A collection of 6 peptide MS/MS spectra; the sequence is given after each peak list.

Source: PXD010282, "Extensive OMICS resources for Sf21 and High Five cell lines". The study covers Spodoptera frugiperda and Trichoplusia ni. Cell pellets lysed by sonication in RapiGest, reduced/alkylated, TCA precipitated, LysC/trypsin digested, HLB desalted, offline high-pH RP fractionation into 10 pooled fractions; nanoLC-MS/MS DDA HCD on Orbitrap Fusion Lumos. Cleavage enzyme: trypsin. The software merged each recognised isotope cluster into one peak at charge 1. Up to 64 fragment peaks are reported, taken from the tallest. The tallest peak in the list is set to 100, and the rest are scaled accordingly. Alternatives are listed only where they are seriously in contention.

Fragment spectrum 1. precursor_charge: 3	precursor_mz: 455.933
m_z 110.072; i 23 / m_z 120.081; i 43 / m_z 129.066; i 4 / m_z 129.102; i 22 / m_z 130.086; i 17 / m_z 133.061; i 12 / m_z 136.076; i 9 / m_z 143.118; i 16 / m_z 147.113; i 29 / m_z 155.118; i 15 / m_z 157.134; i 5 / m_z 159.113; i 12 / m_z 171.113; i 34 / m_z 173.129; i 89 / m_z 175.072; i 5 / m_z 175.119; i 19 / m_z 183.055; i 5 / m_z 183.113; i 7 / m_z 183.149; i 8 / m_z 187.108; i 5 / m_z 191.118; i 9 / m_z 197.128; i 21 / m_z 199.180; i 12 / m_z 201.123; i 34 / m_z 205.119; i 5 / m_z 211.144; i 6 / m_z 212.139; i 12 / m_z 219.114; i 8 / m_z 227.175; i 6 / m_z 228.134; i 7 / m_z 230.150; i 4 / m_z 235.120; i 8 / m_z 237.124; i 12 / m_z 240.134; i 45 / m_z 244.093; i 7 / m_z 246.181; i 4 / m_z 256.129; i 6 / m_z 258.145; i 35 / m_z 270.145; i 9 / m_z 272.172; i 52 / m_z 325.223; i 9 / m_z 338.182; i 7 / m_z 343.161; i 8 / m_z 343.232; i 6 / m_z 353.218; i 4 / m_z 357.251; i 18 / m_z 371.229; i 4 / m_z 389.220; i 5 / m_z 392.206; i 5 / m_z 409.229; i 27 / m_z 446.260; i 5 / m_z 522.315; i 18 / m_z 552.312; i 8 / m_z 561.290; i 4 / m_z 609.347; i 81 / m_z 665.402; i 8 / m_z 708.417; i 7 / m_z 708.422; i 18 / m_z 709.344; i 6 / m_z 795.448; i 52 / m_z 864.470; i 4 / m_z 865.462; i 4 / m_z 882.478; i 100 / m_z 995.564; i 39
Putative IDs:
  LGSILSSVSLHPR	0.99
Calculated mass: 1364.7776 Da | Neutral mass: 1364.777 Da
Peak labels:
m/z 110.072: imm. H
m/z 143.118: a2
m/z 159.113: internal SV-CO
m/z 171.113: b2
m/z 173.129: internal SI-CO
m/z 175.072: internal SS
m/z 175.119: y1
m/z 183.113: internal SI-H2O
m/z 187.108: internal SV
m/z 199.180: internal IL-CO
m/z 201.123: internal SI
m/z 205.119: y3++
m/z 227.175: internal IL
m/z 230.150: a3
m/z 235.120: internal HP
m/z 240.134: b3-H2O
m/z 258.145: b3
m/z 272.172: y2
m/z 338.182: internal SLH
m/z 343.232: a4
m/z 353.218: b4-H2O
m/z 371.229: b4
m/z 389.220: y7-H2O++
m/z 392.206: y3-NH3
m/z 409.229: y3
m/z 522.315: y4
m/z 609.347: y5
m/z 708.417: y6
m/z 795.448: y7
m/z 864.470: y8-H2O
m/z 882.478: y8
m/z 995.564: y9

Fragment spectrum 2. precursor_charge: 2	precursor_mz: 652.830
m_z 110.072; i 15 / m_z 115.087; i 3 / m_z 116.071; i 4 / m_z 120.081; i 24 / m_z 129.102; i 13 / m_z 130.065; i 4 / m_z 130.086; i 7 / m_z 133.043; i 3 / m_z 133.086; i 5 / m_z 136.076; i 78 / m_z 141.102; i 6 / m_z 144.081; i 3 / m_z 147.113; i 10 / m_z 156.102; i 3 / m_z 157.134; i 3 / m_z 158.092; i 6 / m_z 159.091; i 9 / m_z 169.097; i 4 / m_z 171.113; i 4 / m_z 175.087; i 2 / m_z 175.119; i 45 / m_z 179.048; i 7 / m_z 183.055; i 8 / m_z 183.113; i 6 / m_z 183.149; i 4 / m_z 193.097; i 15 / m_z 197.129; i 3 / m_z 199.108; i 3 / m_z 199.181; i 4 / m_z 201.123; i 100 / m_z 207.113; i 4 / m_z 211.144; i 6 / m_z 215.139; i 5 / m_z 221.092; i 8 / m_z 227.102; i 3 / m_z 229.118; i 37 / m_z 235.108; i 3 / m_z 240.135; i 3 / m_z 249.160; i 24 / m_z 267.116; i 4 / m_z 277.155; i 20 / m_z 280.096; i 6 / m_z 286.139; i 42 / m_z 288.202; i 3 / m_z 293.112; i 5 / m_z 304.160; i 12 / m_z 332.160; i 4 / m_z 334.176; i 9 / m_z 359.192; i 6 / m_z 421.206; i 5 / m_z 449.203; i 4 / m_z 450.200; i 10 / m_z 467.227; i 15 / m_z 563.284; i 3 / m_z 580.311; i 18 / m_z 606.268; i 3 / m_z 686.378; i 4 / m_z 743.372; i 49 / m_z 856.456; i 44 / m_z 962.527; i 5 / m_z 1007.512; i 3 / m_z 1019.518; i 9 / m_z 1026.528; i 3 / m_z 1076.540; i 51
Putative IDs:
  DLGYLYLYER	0.99
Calculated mass: 1303.6449 Da | Neutral mass: 1303.645 Da
Peak labels:
m/z 136.076: imm. Y
m/z 158.092: y1-NH3
m/z 171.113: internal LG
m/z 175.119: y1
m/z 193.097: internal GY-CO
m/z 201.123: a2
m/z 221.092: internal GY
m/z 229.118: b2
m/z 249.160: internal YL-CO
m/z 277.155: internal YL
m/z 286.139: b3
m/z 293.112: internal YE
m/z 304.160: y2
m/z 334.176: internal LGY
m/z 421.206: a4
m/z 449.203: b4
m/z 450.200: y3-NH3
m/z 467.227: y3
m/z 563.284: y4-NH3
m/z 580.311: y4
m/z 743.372: y5
m/z 856.456: y6
m/z 1019.518: y7
m/z 1076.540: y8

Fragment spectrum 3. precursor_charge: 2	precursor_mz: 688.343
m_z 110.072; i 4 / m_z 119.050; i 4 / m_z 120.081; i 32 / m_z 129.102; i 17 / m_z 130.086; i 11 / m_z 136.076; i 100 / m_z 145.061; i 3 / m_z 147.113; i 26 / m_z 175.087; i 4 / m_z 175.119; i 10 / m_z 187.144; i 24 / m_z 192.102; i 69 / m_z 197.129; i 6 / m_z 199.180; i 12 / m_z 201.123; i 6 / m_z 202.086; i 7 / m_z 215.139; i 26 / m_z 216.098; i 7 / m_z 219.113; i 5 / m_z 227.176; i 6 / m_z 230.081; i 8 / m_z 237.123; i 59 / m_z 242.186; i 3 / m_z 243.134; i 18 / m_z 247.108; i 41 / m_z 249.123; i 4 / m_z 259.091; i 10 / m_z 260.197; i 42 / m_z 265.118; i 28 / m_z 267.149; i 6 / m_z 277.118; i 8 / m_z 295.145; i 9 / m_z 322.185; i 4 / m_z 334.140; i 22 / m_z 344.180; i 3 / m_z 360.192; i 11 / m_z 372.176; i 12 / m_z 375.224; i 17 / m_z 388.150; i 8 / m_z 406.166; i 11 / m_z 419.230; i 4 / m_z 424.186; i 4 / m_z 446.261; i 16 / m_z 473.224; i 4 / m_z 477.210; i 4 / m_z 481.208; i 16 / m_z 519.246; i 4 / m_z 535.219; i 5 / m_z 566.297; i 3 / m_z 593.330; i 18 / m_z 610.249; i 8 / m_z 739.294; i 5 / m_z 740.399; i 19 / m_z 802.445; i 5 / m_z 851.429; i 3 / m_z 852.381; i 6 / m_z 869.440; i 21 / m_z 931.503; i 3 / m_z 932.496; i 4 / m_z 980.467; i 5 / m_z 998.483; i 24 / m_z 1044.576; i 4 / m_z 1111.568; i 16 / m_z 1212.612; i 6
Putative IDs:
  YTLEEFFADIK	0.99
Calculated mass: 1374.6707 Da | Neutral mass: 1374.671 Da
Peak labels:
m/z 120.081: imm. F
m/z 129.102: y1-H2O
m/z 130.086: y1-NH3
m/z 136.076: imm. Y
m/z 147.113: y1
m/z 187.144: internal TL-CO
m/z 197.129: internal TL-H2O
m/z 215.139: internal TL
m/z 219.113: internal FA
m/z 237.123: a2
m/z 242.186: y2-H2O
m/z 243.134: internal LE
m/z 247.108: b2-H2O
m/z 249.123: internal EF-CO
m/z 259.091: internal EE
m/z 260.197: y2
m/z 265.118: b2
m/z 267.149: internal FF-CO
m/z 277.118: internal EF
m/z 295.145: internal FF
m/z 334.140: internal FAD
m/z 344.180: internal TLE
m/z 360.192: b3-H2O
m/z 372.176: internal LEE
m/z 375.224: y3
m/z 424.186: internal EFF
m/z 446.261: y4
m/z 473.224: internal TLEE
m/z 481.208: internal FFAD
m/z 519.246: internal LEEF
m/z 593.330: y5
m/z 740.399: y6
m/z 851.429: y7-H2O
m/z 869.440: y7
m/z 980.467: y8-H2O
m/z 998.483: y8
m/z 1111.568: y9
m/z 1212.612: y10

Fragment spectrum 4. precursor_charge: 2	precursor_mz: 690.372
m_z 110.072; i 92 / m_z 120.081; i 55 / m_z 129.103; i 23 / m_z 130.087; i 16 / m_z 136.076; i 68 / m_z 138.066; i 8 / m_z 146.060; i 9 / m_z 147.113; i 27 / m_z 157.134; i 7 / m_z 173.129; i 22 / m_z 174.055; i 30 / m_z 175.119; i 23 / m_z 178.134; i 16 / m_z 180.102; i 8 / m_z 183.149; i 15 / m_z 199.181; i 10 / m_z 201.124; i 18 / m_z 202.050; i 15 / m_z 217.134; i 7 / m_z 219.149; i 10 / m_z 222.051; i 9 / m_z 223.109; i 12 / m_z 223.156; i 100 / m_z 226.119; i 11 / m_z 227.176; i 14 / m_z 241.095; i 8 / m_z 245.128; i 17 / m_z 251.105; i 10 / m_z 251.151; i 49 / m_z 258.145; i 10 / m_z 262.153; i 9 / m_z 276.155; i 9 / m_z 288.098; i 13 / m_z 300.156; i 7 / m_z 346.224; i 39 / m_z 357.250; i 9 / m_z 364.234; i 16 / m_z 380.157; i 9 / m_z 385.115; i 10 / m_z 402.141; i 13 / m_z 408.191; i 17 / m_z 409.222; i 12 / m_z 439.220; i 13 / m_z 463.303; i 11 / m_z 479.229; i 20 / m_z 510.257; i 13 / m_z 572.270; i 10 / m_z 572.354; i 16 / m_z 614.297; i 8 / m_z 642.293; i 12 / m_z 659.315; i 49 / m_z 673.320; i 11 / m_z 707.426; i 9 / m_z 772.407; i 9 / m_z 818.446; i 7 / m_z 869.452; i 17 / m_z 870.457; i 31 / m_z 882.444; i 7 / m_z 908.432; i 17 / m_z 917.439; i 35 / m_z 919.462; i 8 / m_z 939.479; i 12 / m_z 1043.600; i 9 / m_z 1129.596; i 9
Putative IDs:
  HILVPFYAYEK	0.99
Calculated mass: 1378.7285 Da | Neutral mass: 1378.729 Da
Peak labels:
m/z 110.072: imm. H
m/z 120.081: imm. F
m/z 129.103: y1-H2O
m/z 130.087: y1-NH3
m/z 136.076: imm. Y
m/z 147.113: y1
m/z 199.181: internal IL-CO
m/z 217.134: internal PF-CO
m/z 223.156: a2
m/z 227.176: internal IL
m/z 245.128: internal PF
m/z 251.151: b2
m/z 258.145: y2-H2O
m/z 276.155: y2
m/z 346.224: b3-H2O
m/z 364.234: b3
m/z 408.191: internal PFY
m/z 439.220: y3
m/z 463.303: b4
m/z 479.229: internal PFYA
m/z 510.257: y4
m/z 642.293: internal PFYAY
m/z 673.320: y5
m/z 707.426: b6
m/z 917.439: y7
m/z 1129.596: y9

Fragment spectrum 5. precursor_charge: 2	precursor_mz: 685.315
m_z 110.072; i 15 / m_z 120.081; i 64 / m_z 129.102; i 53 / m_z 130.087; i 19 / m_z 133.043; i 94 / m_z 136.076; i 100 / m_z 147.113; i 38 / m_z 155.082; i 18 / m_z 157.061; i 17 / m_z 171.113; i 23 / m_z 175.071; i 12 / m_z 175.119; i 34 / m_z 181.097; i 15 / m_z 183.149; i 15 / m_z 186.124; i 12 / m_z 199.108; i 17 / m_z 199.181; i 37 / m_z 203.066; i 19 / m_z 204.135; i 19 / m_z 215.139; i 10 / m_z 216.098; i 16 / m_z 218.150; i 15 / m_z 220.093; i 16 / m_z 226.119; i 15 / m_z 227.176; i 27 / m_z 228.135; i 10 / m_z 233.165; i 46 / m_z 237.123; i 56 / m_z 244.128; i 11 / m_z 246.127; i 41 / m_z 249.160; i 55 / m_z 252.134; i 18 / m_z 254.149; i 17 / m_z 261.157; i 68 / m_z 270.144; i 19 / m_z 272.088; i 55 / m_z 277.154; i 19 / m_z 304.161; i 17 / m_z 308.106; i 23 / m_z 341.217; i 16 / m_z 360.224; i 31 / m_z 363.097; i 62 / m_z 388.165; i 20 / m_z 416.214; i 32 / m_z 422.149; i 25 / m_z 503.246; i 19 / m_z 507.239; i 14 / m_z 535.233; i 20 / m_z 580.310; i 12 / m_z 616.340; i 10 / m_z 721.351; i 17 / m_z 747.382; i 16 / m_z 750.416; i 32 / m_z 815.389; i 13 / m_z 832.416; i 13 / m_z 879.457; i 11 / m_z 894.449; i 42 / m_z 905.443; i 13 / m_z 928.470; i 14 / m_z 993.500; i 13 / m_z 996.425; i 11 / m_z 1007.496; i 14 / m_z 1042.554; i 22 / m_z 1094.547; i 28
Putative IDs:
  SDC[Carbamidomethyl]IFC[Carbamidomethyl]NIVNK	0.99
Calculated mass: 1368.6166 Da | Neutral mass: 1368.615 Da
Peak labels:
m/z 120.081: imm. F
m/z 129.102: y1-H2O
m/z 130.087: y1-NH3
m/z 133.043: imm. C(cam)
m/z 147.113: y1
m/z 175.071: a2
m/z 203.066: b2
m/z 244.128: y2-NH3
m/z 261.157: y2
m/z 360.224: y3
m/z 363.097: b3
m/z 388.165: internal C[Carbamidomethyl]NI
m/z 422.149: internal FC[Carbamidomethyl]N
m/z 535.233: internal IFC[Carbamidomethyl]N
m/z 747.382: y6
m/z 894.449: y7

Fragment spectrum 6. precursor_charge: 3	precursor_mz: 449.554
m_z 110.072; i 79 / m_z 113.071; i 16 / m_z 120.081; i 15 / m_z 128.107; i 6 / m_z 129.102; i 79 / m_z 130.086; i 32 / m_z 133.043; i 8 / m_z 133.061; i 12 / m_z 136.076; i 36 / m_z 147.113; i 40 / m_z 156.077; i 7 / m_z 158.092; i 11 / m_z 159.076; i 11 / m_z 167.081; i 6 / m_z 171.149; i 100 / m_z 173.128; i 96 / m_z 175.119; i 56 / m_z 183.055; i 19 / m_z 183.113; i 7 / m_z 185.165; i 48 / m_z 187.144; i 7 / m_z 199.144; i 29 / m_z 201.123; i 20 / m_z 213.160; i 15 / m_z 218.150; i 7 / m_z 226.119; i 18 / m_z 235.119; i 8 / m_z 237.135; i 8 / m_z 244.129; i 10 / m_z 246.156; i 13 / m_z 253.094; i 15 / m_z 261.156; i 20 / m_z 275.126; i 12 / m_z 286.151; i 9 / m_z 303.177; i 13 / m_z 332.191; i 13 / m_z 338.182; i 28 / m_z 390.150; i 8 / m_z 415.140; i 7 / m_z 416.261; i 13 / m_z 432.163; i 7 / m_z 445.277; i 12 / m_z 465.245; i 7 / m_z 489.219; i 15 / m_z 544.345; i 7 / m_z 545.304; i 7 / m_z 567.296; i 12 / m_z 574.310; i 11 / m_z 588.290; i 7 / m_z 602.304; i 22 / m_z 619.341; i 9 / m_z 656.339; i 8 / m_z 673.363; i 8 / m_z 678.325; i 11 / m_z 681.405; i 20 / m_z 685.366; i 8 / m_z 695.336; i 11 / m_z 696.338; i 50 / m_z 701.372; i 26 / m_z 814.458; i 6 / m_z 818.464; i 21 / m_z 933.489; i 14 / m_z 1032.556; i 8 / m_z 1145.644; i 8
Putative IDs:
  C[Carbamidomethyl]DRLEQEIQR	0.90
Calculated mass: 1345.6408 Da | Neutral mass: 1345.640 Da
Peak labels:
m/z 133.043: a1
m/z 158.092: y1-NH3
m/z 175.119: y1
m/z 286.151: y2-NH3
m/z 303.177: y2
m/z 415.140: b3-NH3
m/z 416.261: y3
m/z 432.163: b3
m/z 545.304: y4
m/z 656.339: y5-NH3
m/z 673.363: y5